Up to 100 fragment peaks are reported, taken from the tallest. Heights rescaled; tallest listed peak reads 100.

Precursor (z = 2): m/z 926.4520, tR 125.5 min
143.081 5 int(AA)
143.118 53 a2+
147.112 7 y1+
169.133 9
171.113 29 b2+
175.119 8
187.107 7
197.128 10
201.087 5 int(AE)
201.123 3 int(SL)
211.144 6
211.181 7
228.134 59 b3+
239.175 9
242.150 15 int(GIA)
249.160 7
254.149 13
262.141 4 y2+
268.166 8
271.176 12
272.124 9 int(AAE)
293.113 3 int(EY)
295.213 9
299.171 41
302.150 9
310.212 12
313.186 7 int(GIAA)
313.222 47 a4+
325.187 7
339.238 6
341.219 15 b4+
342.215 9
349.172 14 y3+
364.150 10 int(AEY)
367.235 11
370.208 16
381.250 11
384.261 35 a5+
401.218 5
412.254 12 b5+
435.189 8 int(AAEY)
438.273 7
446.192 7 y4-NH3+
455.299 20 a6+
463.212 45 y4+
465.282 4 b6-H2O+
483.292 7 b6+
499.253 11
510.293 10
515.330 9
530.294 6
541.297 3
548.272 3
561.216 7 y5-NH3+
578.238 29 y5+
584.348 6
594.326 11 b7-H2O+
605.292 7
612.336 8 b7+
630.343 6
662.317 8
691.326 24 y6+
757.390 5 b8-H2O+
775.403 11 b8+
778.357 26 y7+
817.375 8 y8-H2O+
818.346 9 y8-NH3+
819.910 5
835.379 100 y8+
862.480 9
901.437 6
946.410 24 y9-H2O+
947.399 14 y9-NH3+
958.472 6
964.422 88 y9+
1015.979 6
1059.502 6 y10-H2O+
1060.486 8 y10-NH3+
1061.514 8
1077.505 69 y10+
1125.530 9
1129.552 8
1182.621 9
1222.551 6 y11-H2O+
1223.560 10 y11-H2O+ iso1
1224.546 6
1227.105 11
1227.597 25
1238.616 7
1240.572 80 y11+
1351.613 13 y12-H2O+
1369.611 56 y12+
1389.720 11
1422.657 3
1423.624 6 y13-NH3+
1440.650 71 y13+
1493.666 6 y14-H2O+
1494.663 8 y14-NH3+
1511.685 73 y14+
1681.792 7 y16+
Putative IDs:
1) GLGIAAEYIEGSLDNSDK | 99%
Formula: C79H126N20O31
Calculated mass: 1850.8898 Da
Precursor mass error: -0.2 ppm
Explained intensity: 73%
Protein: Porin (Bd0574, Q6MQA4)
Species: Bdellovibrio bacteriovorus

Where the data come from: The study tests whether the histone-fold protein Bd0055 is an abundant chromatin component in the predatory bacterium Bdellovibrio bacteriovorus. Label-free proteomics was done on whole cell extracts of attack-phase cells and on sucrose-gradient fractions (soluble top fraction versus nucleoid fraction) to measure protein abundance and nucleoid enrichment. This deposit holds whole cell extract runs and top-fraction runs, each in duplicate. Sample details: organism: Bdellovibrio bacteriovorus; material: cells; extract: whole cell extract; method: Q Exactive, HCD, 120 min gradient. Cleaved with trypsin. Fragmented using HCD.